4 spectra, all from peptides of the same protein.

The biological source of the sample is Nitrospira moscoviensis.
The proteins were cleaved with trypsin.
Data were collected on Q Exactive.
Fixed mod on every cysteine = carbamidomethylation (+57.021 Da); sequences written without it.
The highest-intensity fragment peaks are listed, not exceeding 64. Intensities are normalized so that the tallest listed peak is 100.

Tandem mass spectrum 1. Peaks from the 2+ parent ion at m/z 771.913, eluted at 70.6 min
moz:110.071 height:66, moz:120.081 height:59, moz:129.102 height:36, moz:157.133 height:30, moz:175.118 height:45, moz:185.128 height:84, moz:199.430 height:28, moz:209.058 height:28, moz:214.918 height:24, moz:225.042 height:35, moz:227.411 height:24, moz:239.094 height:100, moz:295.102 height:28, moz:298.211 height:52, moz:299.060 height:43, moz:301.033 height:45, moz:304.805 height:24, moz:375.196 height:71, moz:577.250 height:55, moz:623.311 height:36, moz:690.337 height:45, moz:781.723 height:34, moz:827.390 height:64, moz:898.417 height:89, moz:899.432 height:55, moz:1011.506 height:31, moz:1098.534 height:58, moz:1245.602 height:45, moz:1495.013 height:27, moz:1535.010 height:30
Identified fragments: 110.071 (Imm-H), 120.081 (Imm-F), 157.133 (a2), 175.118 (y1), 185.128 (b2), 298.211 (b3), 375.196 (y3), 577.250 (y5), 623.311 (y11++), 690.337 (y6), 827.390 (y7), 898.417 (y8), 1011.506 (y9), 1098.534 (y10), 1245.602 (y11)
Top hit: LAIFSIAHLSDAER, probability 0.99

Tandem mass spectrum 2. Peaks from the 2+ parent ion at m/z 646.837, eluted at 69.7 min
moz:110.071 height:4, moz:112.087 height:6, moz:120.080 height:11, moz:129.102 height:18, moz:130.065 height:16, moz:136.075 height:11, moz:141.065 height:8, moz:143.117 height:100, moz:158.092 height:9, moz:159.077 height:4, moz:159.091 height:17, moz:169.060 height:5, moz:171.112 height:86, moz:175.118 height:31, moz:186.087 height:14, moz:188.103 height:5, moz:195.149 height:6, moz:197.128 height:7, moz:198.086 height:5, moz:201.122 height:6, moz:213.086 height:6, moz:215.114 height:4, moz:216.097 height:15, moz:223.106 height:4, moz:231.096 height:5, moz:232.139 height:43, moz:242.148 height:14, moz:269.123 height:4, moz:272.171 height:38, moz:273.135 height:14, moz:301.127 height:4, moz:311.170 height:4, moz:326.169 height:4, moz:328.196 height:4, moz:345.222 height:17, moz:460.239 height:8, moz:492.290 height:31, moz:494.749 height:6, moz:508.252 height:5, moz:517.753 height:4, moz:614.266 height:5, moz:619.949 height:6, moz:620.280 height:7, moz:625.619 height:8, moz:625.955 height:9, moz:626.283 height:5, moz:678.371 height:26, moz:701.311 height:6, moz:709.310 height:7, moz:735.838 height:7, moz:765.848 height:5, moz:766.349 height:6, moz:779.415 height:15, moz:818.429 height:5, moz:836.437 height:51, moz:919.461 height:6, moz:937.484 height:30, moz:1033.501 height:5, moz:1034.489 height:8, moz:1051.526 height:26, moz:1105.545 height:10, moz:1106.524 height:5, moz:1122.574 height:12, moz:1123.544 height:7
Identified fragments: 112.087 (Imm-R-NH3), 120.080 (Imm-F), 143.117 (a2), 158.092 (y1-NH3), 159.091 (Imm-W), 171.112 (b2), 175.118 (y1), 186.087 (int(AN)), 188.103 (int(NT-CO)), 198.086 (int(NT-H2O)), 215.114 (y2-NH3), 216.097 (int(NT)), 232.139 (y2), 242.148 (b3), 328.196 (y3-NH3), 345.222 (y3), 460.239 (y8-H2O++), 492.290 (y4), 517.753 (y9-NH3++), 678.371 (y5), 779.415 (y6), 818.429 (y7-H2O), 836.437 (y7), 937.484 (y8), 1051.526 (y9), 1105.545 (y10-NH3)
Top hit: GLANTGTWFIGR, probability 0.99

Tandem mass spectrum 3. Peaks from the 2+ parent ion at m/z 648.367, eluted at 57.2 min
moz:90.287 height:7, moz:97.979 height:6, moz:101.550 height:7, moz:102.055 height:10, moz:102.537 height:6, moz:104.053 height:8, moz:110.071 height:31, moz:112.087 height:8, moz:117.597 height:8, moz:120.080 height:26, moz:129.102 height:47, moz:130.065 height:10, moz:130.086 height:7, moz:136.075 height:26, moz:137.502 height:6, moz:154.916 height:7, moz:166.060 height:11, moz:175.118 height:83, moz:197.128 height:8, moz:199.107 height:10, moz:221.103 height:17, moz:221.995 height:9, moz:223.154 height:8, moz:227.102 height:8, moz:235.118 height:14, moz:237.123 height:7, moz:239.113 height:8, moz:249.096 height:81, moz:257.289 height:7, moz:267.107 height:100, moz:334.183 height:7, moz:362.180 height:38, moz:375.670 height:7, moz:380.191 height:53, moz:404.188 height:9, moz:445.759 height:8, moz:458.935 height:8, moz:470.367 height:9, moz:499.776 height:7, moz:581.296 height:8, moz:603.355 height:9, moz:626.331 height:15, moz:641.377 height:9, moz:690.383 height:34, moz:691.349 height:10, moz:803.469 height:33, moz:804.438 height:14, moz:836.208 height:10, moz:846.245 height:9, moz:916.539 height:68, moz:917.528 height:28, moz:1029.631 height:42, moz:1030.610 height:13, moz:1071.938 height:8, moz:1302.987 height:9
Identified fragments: 102.055 (a1), 110.071 (Imm-H), 112.087 (Imm-R-NH3), 175.118 (y1), 239.113 (a2), 249.096 (b2-H2O), 267.107 (b2), 362.180 (b3-H2O), 380.191 (b3), 603.355 (y5), 690.383 (y6), 803.469 (y7), 916.539 (y8), 1029.631 (y9)
Top hit: EHILLSTVLDR, probability 0.99

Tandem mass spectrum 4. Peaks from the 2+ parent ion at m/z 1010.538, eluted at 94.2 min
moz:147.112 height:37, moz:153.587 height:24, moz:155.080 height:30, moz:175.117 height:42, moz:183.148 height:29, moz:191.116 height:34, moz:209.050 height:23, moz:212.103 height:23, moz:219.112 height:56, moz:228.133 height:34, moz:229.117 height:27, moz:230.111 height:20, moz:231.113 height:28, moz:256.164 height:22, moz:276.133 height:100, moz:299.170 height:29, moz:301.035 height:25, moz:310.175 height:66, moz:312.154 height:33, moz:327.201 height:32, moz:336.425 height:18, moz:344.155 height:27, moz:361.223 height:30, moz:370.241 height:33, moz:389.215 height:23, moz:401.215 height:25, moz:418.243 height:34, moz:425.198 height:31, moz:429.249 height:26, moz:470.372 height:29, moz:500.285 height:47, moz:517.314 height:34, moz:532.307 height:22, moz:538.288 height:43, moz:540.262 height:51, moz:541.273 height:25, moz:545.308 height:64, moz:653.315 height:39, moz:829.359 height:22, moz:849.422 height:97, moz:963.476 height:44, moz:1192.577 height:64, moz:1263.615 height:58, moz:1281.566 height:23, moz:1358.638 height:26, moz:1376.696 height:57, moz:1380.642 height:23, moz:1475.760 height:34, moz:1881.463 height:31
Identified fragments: 147.112 (y1), 191.116 (a2), 212.103 (int(NP)), 219.112 (b2), 228.133 (int(GLG)), 229.117 (int(DL)), 230.111 (int(TQ)), 256.164 (int(GVV)), 276.133 (b3), 310.175 (y2), 312.154 (int(PVD)), 327.201 (int(GLGV)), 344.155 (int(TQN)), 361.223 (a4), 389.215 (b4), 425.198 (y3), 517.314 (a6), 538.288 (y4), 540.262 (int(PVDLD)), 545.308 (b6), 653.315 (y5), 849.422 (y7), 963.476 (y8), 1192.577 (y10), 1263.615 (y11), 1376.696 (y12), 1475.760 (y13)
Top hit: AFGLGVVLATQNPVDLDYK, probability 0.99

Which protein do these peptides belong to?
ATP-binding protein (NITMOv2_0506, A0A0K2G8N2).

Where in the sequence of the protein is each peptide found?
EHILLSTVLDR (216-226), LAIFSIAHLSDAER (305-318), AFGLGVVLATQNPVDLDYK (376-394), GLANTGTWFIGR (395-406).

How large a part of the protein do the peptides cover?
7% of the protein: 56 of 832 residues.